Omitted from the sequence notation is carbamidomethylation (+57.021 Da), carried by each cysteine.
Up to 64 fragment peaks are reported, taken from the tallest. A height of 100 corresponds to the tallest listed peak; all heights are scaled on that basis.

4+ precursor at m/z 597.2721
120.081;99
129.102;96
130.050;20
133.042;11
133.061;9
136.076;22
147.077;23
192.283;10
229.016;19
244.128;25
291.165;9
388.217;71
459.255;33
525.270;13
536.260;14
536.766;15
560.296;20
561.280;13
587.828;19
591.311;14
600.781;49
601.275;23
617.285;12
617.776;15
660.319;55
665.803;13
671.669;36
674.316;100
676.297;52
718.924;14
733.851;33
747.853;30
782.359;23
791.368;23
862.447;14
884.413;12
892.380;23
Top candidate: KINHCRFDEFFSEGCAPGSK
Assignment confidence: 0.99
PTMs: only the fixed ones
Formula: C103H152N30O32S2
Calculated mass: 2385.0630 Da
Mass error: -1.6 ppm
Bond coverage: 10 of 19
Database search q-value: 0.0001
Protein match: Serotransferrin (TF, P02787)
Protein positions: 489-508
Measured neutral mass: 2385.059 Da
Ions assigned:
291.165: y3
388.217: y4
459.255: y5
676.297: y7
892.380: y9
536.260: b8 2+
600.781: b9 2+
674.316: b10 2+
747.853: b11 2+
791.368: b12 2+
884.413: b14 2+
129.102: y1-H2O
601.275: y6-H2O
665.803: b10-NH3 2+
782.359: b12-H2O 2+
120.081: F immonium
133.042: C(cam) immonium
536.766: b8 2+ isotope

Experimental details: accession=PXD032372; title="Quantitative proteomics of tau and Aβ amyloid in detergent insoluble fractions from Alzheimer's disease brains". The sample material stems from Homo sapiens. The sample: material: frontal cortex; clinical group: Alzheimer's disease. Peptides were produced with Lys-N as the protease. Acquisition details: instrument Orbitrap Eclipse, fragmentation HCD.